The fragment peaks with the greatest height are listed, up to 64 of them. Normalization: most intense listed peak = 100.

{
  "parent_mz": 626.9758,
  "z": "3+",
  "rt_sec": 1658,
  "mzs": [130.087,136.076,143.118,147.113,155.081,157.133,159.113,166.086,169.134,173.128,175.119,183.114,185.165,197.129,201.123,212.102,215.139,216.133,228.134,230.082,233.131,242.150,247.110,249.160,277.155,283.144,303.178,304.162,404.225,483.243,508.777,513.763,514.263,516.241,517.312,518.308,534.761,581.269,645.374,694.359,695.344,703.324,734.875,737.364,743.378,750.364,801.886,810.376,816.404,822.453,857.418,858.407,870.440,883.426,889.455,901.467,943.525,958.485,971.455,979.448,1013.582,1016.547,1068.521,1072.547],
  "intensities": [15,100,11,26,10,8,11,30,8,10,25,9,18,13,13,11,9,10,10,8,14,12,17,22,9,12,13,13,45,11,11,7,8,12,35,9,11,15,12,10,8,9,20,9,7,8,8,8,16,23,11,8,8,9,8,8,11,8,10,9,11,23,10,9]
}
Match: IYEDNLDPAVKDEVMK
How sure: 0.85
Modifications: none; Monoisotopic mass: 1877.9081 Da; Precursor error: -1.3 ppm; Cleavages seen: 5 of 15; Source protein: Metalloendopeptidase (PMEA_00025686, A0AAU9VX02); Observed mass: 1877.906 Da; Order not fixed by the main ion series: D4-D7, P8-M15
Peak assignments: 147.113 [y1]; 1016.547 [y9]; 508.777 [y9++]; 737.364 [y13++]; 801.886 [y14++]; 883.426 [y15++]; 277.155 [b2]; 130.087 [y1-NH3]; 249.160 [a2]; 136.076 [immonium Y]

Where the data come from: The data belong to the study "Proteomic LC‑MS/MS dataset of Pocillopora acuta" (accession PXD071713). The sample under study is from Pocillopora acuta. The digesting enzyme was trypsin. MS instrument: Q Exactive HF | fragmentation: HCD.